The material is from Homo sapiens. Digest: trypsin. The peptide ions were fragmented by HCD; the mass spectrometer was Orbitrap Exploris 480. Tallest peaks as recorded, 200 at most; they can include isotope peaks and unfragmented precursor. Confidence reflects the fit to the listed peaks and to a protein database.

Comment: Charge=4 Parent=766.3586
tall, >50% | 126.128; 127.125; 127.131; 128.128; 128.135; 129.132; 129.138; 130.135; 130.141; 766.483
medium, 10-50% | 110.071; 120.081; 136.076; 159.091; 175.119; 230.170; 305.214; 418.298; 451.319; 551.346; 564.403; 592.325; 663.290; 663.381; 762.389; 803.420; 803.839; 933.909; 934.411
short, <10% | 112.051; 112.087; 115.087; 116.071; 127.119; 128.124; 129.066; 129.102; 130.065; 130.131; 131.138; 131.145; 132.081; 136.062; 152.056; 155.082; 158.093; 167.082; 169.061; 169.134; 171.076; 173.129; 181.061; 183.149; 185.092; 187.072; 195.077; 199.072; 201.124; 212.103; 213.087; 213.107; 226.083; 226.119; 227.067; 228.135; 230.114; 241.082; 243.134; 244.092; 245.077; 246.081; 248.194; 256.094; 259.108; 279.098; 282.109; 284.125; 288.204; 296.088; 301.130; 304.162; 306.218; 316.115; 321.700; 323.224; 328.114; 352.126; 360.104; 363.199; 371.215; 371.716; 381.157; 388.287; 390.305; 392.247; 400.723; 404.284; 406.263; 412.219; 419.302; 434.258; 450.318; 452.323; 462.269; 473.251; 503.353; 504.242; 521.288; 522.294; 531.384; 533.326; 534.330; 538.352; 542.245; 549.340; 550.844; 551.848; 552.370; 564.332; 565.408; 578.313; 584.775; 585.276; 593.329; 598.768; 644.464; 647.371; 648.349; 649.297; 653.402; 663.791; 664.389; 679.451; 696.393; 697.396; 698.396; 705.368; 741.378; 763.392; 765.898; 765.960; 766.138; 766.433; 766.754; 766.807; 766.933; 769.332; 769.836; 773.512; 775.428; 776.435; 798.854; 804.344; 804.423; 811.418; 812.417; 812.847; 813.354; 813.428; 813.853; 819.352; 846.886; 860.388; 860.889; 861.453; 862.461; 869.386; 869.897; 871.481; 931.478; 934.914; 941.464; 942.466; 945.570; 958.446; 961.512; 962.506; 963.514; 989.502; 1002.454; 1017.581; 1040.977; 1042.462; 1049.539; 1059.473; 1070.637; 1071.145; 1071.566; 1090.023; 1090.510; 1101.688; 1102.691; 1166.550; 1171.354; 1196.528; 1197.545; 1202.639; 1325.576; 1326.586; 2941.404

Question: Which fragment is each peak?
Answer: 175.119: y1, 363.199: y3, 462.269: y4, 648.349: y5, 705.368: y6, 762.389: y7, 861.453: y8, 962.506: y9, 1049.539: y10, 434.258: b1, 521.288: b2, 578.313: b3, 741.378: b4, 1002.454: b6, 1059.473: b7, 1196.528: b8, 598.768: b8^2, 1325.576: b9, 663.290: b9^2, 769.332: b11^2, 812.847: b12^2, 869.386: b13^2, 933.909: b14^2, 158.093: y1-NH3, 803.839: b12-H2O^2, 860.388: b13-H2O^2, 406.263: a1, 173.129: internal-SL-CO, 185.092: internal-PD-CO, 201.124: internal-SL, 213.087: internal-PD, 243.134: internal-LE, 301.130: internal-GGW, 542.245: internal-PDSLE, 110.071: imm. H, 112.087: imm. R-NH3, 120.081: imm. F, 136.076: imm. Y, 159.091: imm. W, 305.214: tag ion, 126.128: reporter ion, 127.119: reporter ion, 127.125: reporter ion, 127.131: reporter ion, 128.124: reporter ion, 128.128: reporter ion, 128.135: reporter ion, 129.132: reporter ion, 129.138: reporter ion, 130.131: reporter ion, 130.135: reporter ion, 130.141: reporter ion, 131.138: reporter ion, 131.145: reporter ion, 306.218: tag ion+i, 522.294: b2+i, 663.791: b9^2+i, 763.392: y7+i, 769.836: b11^2+i, 804.344: b12-H2O^2+i, 813.354: b12^2+i, 813.853: b12^2+2i, 860.889: b13-H2O^2+i, 862.461: y8+i, 934.411: b14^2+i, 934.914: b14^2+2i, 963.514: y9+i, 1326.586: b9+i

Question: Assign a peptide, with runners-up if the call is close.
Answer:
#1 [+304.2071]-ESGYC[+57.0215]TGHEPDSLEFSTVGGWVSTR [99%]